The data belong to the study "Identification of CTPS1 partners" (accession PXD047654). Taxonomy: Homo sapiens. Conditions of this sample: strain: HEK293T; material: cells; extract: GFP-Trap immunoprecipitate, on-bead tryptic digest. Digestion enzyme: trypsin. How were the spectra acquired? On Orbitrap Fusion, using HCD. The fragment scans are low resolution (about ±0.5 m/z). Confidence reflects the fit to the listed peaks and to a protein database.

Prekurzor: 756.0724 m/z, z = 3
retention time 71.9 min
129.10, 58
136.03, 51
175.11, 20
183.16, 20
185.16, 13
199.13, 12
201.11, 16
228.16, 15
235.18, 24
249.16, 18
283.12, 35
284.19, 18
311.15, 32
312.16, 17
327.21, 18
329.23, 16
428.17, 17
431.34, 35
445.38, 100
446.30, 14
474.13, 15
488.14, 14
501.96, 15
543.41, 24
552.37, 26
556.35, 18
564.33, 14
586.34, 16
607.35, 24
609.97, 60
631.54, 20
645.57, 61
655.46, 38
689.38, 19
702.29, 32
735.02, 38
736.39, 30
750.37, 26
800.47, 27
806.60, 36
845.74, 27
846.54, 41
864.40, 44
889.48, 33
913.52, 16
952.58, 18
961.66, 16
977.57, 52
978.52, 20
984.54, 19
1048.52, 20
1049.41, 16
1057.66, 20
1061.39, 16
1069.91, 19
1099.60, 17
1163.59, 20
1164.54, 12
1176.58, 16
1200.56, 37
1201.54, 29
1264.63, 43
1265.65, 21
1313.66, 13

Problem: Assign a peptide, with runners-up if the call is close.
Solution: KTVQVVPHITDAIQEWVM(ox)R
Probability: 98%

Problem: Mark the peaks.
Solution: 175.11 y1; 607.35 y4; 736.39 y5; 864.40 y6; 977.57 y7; 1048.52 y8; 1163.59 y9; 1264.63 y10; 689.38 y11++; 806.60 y13++; 1069.91 y18++; 329.23 b3; 556.35 b5; 655.46 b6; 889.48 b8; 445.38 b8++; 501.96 b9++; 552.37 b10++; 609.97 b11++; 645.57 b12++; 702.29 b13++; 311.15 b3-H2O; 543.41 b10-H2O++; 750.37 p-H2O+++; 978.52 y7 isotope; 1049.41 y8 isotope; 1164.54 y9 isotope; 1265.65 y10 isotope